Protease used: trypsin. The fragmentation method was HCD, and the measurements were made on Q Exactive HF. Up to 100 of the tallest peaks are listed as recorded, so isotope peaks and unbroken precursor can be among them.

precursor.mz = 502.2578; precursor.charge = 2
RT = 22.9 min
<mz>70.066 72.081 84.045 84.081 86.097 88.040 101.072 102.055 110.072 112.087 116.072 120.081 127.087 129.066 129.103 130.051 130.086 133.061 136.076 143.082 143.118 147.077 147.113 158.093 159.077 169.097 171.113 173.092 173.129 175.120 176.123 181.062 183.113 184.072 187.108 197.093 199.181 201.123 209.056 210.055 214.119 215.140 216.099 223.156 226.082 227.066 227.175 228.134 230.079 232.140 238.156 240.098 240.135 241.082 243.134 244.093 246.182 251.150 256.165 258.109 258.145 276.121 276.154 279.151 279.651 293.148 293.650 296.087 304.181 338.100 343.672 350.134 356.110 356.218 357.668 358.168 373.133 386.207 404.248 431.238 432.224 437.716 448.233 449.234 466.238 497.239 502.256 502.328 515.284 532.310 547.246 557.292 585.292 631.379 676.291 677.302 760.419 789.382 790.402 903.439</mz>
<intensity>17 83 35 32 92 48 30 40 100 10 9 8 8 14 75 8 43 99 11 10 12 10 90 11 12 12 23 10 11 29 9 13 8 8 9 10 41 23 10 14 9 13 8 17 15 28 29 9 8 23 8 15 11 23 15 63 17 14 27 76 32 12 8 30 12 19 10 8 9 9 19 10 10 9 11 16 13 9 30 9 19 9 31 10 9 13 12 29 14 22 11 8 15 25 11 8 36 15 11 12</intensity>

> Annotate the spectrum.
m/z 147.11: y1+ +K
m/z 246.18: y2+ +V
m/z 404.25: y4+ +SA
m/z 532.31: y5+ +Q
m/z 631.38: y6+ +V
m/z 760.42: y7+ +E
m/z 244.09: b2+ +DQ
m/z 373.13: b3+ +E
m/z 129.10: y1-H2O+
m/z 130.09: y1-NH3+
m/z 515.28: y5-NH3+
m/z 258.15: y5-NH3++
m/z 226.08: b2-H2O+
m/z 227.07: b2-NH3+
m/z 356.11: b3-NH3+
m/z 88.04: a1+
m/z 216.10: a2+
m/z 502.26: precursor++
m/z 386.21: int. VQSA
m/z 72.08: immonium V
m/z 84.05: immonium E-H2O
m/z 84.08: immonium K-NH3
m/z 101.07: immonium Q
m/z 102.06: immonium E

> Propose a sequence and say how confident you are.
DQEVQSAVK - 99%

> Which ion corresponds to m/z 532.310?
m/z 532.310 is identified as y5+, representing the last 5 residues (QSAVK), charge 1+.

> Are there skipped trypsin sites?
It has none.